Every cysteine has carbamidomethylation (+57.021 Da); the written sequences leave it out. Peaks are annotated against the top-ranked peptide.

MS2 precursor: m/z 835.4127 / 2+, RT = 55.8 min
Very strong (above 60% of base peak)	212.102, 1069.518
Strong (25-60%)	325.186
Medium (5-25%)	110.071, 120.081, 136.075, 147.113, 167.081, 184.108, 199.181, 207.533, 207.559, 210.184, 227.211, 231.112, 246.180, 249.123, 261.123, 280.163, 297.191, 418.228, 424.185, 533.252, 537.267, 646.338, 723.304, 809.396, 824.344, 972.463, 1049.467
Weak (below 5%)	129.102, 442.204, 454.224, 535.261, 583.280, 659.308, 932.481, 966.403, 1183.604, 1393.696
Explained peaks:
147.113 y1 +K
246.180 y2 +V
418.228 y4 +GD
533.252 y5 +D
646.338 y6 +I
809.396 y7 +Y
972.463 y8 +Y
1069.518 y9 +P
535.261 y9²⁺
1393.696 y12 +PNL
129.102 y1-H2O
583.280 b5-H2O
249.123 a2
184.108 internal-PN-CO
212.102 internal-PN
261.123 internal-PY
325.186 internal-PNL
424.185 internal-PYY
537.267 internal-LPYY
120.081 Imm-F
136.075 Imm-Y
Candidates: {"EFPNLPYYIDGDVK": "99%"}
Mods: none; Molecular formula: C79H112N16O24; Calculated mass: 1668.8035 Da; Cleavages seen: 9 of 13; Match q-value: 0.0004; Protein match: Glutathione S-transferase class-mu 26 kDa isozyme (P08515); Measured neutral mass: 1668.811 Da; Termini: one end was not made by the enzyme

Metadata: Cleavage enzyme: trypsin. The mass spectrometer used was Q Exactive, with HCD as the fragmentation method.